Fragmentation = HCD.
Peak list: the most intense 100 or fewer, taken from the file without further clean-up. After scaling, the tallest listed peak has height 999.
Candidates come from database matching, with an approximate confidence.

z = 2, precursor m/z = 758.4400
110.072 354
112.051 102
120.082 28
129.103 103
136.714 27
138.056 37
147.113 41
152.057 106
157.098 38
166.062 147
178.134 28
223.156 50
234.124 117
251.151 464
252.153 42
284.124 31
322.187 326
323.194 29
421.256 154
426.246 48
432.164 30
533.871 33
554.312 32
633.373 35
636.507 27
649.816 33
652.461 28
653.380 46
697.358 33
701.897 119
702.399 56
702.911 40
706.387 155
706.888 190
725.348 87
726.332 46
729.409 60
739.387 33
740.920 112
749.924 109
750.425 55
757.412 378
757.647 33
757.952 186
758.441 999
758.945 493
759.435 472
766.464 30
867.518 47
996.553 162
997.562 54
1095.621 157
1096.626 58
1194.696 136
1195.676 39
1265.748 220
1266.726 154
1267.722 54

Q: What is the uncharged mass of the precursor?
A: Evaluating 2 × (m/z − 1.00728) gives 1514.865 Da.

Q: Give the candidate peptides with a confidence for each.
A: LHAVVETLVNHRK (prob. 99%)

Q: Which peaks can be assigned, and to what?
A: {"110.07": "immonium H", "129.10": "y1-H2O", "147.11": "y1", "223.16": "a2", "251.15": "b2", "252.15": "b2 M+1", "322.19": "b3", "323.19": "b3 M+1", "421.26": "b4", "554.31": "y4", "633.37": "y11^2", "653.38": "y5", "701.90": "y12^2", "702.40": "y12^2 M+1", "749.92": "parent-NH3^2", "750.43": "parent-NH3^2 M+1", "758.44": "parent^2", "758.95": "parent^2 M+1", "766.46": "y6", "867.52": "y7", "996.55": "y8", "997.56": "y8 M+1", "1095.62": "y9", "1096.63": "y9 M+1", "1194.70": "y10", "1195.68": "b11-H2O", "1265.75": "y11"}

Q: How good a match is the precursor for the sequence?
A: The calculated m/z comes out at 758.4413, for an error of -1.8 ppm.